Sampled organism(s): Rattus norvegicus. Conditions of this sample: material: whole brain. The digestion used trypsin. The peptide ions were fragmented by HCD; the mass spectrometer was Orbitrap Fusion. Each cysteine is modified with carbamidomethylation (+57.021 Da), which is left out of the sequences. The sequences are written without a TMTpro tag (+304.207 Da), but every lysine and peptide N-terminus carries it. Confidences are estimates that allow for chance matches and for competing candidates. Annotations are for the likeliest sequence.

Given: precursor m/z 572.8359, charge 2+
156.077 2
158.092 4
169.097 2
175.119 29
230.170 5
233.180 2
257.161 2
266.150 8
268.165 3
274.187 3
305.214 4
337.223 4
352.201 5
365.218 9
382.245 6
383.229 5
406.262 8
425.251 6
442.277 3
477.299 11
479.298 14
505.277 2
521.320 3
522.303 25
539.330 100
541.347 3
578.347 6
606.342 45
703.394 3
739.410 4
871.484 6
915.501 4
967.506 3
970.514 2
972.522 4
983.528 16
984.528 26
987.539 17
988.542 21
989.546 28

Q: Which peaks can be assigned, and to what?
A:
158.092,y1-NH3
169.097,internal PA
175.119,y1
257.161,y2-NH3
266.150,internal PPA
268.165,internal PAV
274.187,y2
305.214,tag ion
365.218,internal PPAV
406.262,b1
425.251,y4-NH3
442.277,y4
477.299,b2
522.303,y5-NH3
539.330,y5
578.347,a3
606.342,b3
703.394,b4
739.410,y7
871.484,b6

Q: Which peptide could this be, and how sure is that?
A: TAEPPAVR
P(correct): 0.99

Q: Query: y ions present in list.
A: y1, y2, y4, y5 and y7.